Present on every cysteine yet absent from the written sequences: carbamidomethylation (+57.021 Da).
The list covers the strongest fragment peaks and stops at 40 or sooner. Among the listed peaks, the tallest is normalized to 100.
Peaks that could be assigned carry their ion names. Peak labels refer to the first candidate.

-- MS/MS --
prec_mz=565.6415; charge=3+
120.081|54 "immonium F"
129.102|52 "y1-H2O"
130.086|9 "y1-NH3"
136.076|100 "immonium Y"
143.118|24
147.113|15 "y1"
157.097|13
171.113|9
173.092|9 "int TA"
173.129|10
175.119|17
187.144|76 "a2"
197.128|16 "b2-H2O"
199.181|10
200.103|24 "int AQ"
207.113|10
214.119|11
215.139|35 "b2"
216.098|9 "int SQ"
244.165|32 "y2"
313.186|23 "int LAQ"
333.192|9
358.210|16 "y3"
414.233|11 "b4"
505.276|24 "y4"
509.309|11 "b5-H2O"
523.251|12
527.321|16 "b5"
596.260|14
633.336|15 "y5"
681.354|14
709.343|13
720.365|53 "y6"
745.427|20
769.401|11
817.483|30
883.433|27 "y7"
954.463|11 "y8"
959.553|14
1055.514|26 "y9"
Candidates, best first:
1. TLAQLITAYSQFNPK (99%)
Modified residues: none
Error: -0.7 ppm
Intensity explained: 73%
Protein: Signal recognition particle subunit SRP72 (NEMVEDRAFT_v1g85930, A7RLD9)
Protein positions: 478-492
Measured neutral mass: 1693.903 Da

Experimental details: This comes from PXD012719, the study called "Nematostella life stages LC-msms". The sample material stems from Nematostella vectensis. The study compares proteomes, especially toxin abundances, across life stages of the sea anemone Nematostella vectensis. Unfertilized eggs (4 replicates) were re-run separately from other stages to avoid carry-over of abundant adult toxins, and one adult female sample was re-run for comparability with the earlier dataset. Digestion of the proteins employed trypsin. The data come from Q Exactive. Charge deconvolution was applied to those fragments whose charge was readable.